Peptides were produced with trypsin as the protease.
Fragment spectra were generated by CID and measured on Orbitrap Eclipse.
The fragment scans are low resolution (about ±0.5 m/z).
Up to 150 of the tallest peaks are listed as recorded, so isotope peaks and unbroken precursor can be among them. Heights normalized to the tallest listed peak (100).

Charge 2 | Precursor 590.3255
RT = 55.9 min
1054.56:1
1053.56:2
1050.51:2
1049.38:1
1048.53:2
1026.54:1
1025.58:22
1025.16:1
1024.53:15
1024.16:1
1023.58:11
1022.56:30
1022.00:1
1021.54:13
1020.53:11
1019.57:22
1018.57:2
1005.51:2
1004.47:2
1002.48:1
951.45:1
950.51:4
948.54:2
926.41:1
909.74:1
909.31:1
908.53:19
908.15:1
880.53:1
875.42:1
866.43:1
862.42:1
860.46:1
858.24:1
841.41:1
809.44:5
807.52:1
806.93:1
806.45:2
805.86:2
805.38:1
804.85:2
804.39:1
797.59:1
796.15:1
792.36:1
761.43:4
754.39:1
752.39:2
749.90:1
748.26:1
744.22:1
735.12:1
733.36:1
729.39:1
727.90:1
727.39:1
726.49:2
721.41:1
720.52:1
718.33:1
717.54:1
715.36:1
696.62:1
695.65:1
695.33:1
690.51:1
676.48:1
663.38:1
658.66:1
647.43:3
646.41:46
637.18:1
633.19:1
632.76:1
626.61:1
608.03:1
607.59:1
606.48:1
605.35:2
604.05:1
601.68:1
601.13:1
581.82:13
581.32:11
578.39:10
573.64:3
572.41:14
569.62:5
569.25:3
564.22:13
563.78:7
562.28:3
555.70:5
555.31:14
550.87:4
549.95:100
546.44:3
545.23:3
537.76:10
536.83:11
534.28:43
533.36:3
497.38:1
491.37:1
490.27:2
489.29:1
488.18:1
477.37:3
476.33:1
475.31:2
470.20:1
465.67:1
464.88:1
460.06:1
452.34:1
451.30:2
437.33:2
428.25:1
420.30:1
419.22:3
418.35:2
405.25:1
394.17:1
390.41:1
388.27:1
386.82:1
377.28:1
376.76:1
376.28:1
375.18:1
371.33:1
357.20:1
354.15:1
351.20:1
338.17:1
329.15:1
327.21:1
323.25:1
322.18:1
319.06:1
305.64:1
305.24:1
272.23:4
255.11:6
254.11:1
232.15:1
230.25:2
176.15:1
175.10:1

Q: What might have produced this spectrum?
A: [TMTpro]-NDAFGVPR
Chance of being right: 99%

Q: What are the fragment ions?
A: 272.23 is y2 | 646.41 is y6 | 761.43 is y7 | 419.22 is b1 | 534.28 is b2 | 605.35 is b3 | 752.39 is b4 | 809.44 is b5 | 908.53 is b6 | 1005.51 is b7 | 255.11 is y2-NH3 | 581.32 is precursor-H2O^2 | 420.30 is b1 iso1 | 606.48 is b3 iso1 | 647.43 is y6 iso1

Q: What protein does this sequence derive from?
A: ABC transporter (Iron.B12.siderophore.hemin), periplasmic substrate-binding component (KY5_0613c, A0A291Q1L7), residues 121 to 128.